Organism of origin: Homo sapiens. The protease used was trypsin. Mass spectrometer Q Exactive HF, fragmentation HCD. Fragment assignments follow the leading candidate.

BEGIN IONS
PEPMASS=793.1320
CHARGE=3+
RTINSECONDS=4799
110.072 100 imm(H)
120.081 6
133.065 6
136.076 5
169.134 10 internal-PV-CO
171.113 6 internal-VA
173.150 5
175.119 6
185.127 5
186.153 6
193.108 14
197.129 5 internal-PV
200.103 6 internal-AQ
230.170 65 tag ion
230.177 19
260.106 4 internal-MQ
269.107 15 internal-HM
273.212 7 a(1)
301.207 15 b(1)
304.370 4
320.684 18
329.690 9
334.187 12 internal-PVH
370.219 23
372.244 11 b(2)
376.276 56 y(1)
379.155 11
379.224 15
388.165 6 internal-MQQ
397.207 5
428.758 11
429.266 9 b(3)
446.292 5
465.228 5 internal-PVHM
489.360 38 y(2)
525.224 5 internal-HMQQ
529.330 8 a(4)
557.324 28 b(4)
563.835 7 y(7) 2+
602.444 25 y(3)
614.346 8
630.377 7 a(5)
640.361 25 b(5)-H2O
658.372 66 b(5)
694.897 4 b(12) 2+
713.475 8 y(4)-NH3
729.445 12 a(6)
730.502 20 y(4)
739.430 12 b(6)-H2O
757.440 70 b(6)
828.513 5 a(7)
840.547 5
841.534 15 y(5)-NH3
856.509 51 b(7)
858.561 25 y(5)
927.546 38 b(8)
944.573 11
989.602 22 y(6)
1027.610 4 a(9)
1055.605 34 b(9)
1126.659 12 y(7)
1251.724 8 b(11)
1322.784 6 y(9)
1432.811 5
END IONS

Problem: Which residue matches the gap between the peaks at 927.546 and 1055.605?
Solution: gap=128.059; residue=glutamine (Q); residue mass=128.059

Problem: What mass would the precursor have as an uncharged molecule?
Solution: 2376.374 Da, the result of (m/z minus 1.00728) times 3.

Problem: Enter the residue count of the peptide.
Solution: 18 residues long.

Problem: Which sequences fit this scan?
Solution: [TMT6plex]-AAGQTVVAQPVHMQQLLK[TMT6plex] 99%

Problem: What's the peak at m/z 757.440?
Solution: m/z 757.440 is assigned as b(6), that is, the first 6 residues (AAGQTV), charge 1+.

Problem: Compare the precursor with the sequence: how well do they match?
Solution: The calculated value is m/z 793.1312, and the resulting error is +1.0 ppm.